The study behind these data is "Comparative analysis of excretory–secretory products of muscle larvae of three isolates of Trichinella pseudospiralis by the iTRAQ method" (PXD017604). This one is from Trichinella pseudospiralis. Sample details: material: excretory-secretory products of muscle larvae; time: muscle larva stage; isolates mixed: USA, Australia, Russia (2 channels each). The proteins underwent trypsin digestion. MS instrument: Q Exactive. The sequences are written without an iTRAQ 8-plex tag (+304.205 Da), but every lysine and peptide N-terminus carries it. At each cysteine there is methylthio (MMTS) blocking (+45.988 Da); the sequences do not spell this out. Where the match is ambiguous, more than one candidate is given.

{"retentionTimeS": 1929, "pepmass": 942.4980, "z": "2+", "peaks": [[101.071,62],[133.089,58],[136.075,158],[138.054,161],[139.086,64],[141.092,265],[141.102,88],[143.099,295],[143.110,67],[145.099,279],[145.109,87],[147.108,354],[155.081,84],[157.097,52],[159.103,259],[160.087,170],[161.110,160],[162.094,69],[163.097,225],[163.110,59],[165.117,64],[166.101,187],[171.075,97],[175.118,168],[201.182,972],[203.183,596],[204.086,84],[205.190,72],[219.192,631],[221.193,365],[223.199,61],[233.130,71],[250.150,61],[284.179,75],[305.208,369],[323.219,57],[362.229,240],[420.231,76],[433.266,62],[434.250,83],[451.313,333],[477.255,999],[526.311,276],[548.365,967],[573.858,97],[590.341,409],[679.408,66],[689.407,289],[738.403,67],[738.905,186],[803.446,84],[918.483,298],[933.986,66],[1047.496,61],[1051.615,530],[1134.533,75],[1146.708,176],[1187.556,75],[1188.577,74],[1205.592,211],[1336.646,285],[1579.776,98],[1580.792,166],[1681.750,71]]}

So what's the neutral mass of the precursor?
That works out to 1882.981 Da: (m/z − 1.00728) × 2.

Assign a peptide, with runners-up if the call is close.
GDLVNDESAMPK (99%)

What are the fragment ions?
305.208 (tag ion), 362.229 (b(1)), 451.313 (y(1)), 477.255 (b(2)), 548.365 (y(2)), 590.341 (b(3)), 679.408 (y(3)), 689.407 (b(4)), 803.446 (b(5)), 918.483 (b(6)), 933.986 (precursor-NH3++), 1047.496 (b(7)), 1134.533 (b(8)), 1187.556 (b(9)-H2O), 1188.577 (b(9)-NH3), 1205.592 (b(9)), 1336.646 (b(10))

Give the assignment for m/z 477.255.
m/z 477.255 corresponds to b(2), i.e. the first 2 residues (GD), charge 1+.

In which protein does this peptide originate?
Tetratricopeptide repeat protein 8 (Ttc8, A0A0V0Y0K8), residues 285 to 296; the same sequence is also encoded elsewhere (other genes: 2).